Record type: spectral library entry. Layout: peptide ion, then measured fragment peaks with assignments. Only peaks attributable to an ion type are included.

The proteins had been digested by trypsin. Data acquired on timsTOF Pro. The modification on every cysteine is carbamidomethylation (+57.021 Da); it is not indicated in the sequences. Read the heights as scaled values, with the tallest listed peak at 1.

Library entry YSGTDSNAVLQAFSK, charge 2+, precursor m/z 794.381
[
308.121 = 0.04 b3
381.211 = 0.07 y3
409.170 = 0.10 b4
452.246 = 0.28 y4
524.192 = 0.05 b5
563.282 = 0.06 y5-NH3
580.304 = 0.33 y5
669.332 = 0.12 y13++
693.390 = 0.78 y6
778.299 = 0.04 b8-H2O
792.454 = 0.31 y7
796.307 = 0.05 b8
863.493 = 0.28 y8
878.356 = 0.06 b9-NH3
895.374 = 0.13 b9
977.536 = 0.32 y9
990.445 = 0.04 b10-H2O
1008.455 = 0.06 b10
1064.568 = 0.27 y10
1179.594 = 0.22 y11
1280.648 = 0.04 y12
1337.671 = 0.04 y13
1406.666 = 0.13 y14-H2O
1424.692 = 0.38 y14
1587.753 = 1.00 p
]
Posterior probability: 99%

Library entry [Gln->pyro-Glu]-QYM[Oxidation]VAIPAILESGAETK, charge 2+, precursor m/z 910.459
[
422.135 = 0.46 b3
493.209 = 0.12 a4
505.259 = 0.04 y5
521.202 = 0.51 b4
524.302 = 0.01 internal PAILE
528.238 = 0.01 b5-CH4SO
558.299 = 0.05 y11++
558.796 = 0.05 y11++ isotope
564.247 = 0.01 a5
592.240 = 0.89 b5
592.289 = 0.02 y6
705.324 = 0.11 b6
721.336 = 0.04 y7
834.418 = 0.11 y8
947.504 = 0.03 y9
1018.546 = 0.03 y10
1115.589 = 1.00 y11
1228.671 = 0.11 y12
1299.704 = 0.06 y13
]
Posterior probability: 99%